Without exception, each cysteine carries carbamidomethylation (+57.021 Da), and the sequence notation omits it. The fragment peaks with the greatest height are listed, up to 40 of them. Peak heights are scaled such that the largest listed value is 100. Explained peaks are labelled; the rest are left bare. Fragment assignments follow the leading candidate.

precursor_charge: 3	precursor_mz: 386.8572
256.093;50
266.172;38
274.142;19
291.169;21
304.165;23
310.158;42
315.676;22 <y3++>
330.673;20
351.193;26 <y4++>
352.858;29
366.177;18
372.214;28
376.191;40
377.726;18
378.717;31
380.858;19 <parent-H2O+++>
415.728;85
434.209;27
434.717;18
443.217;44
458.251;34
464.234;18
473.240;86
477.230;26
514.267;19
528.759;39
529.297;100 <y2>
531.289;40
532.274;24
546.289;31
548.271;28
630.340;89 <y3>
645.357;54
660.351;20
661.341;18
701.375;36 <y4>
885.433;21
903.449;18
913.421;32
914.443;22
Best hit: LGDDGATK[Biotin]R (0.40)

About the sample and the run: Biological source: Myxococcus xanthus. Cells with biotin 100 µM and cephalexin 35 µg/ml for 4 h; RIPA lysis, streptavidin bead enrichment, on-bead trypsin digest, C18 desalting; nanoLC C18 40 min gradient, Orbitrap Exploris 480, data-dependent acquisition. The sample: material: cells; treatment: biotin 100 µM and cephalexin 35 µg/ml; time: 4 h; medium: 1% CTT liquid medium; extract: streptavidin enrichment of biotinylated proteins, on-bead tryptic digest. Enzymatic digestion was performed using trypsin. Spectra from Orbitrap Exploris 480, fragmentation method HCD.